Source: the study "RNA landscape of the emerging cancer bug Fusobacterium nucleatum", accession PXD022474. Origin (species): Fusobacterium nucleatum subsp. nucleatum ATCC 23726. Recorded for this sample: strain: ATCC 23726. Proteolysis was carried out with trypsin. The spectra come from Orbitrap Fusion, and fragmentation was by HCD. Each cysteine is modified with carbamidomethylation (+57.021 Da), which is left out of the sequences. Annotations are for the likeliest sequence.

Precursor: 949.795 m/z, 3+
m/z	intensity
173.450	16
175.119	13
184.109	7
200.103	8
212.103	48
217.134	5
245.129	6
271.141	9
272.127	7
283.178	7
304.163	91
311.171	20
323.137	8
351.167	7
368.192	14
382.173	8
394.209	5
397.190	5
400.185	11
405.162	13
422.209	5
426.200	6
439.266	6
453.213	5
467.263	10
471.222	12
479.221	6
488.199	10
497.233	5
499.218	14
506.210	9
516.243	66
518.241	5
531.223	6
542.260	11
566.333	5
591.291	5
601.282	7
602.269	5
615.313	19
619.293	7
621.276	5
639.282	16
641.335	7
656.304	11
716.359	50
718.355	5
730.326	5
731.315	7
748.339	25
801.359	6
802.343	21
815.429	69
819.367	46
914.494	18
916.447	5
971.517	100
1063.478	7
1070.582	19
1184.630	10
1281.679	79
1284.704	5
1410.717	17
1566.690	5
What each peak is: 175.12 y1+, 304.16 y2+, 516.24 y4+, 615.31 y5+, 716.36 y6+, 815.43 y7+, 914.49 y8+, 971.52 y9+, 1070.58 y10+, 1184.63 y11+, 1281.68 y12+, 641.34 y12++, 1410.72 y13+, 200.10 b3+, 271.14 b4+, 400.19 b5+, 471.22 b6+, 542.26 b7+, 656.30 b8+, 819.37 b9+, 1063.48 b11+, 1566.69 b15+, 499.22 y4-NH3+, 382.17 b5-H2O+, 453.21 b6-H2O+, 639.28 b8-NH3+, 801.36 b9-H2O+, 802.34 b9-NH3+, 184.11 internal PN-CO, 212.10 internal PN, 217.13 internal PF-CO, 245.13 internal PF, 272.13 internal AAE, 311.17 internal PNV, 368.19 internal PNVG, 405.16 internal PFC, 467.26 internal PNVGV, 506.21 internal PFCT, 566.33 internal PNVGVV, 619.29 internal PFCTI, 748.34 internal PFCTIE
What it could be:
1. AGAAEAANYPFCTIEPNVGVVTVPDER (99%)
Elemental formula: C124H191N33O42S
Matched intensity: 86%
Bonds covered: 20 of 26
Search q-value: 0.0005
Measured neutral mass: 2846.363 Da
Residues whose order the peaks leave open: A1-A3, P10-F11, C12-I14, P24-D25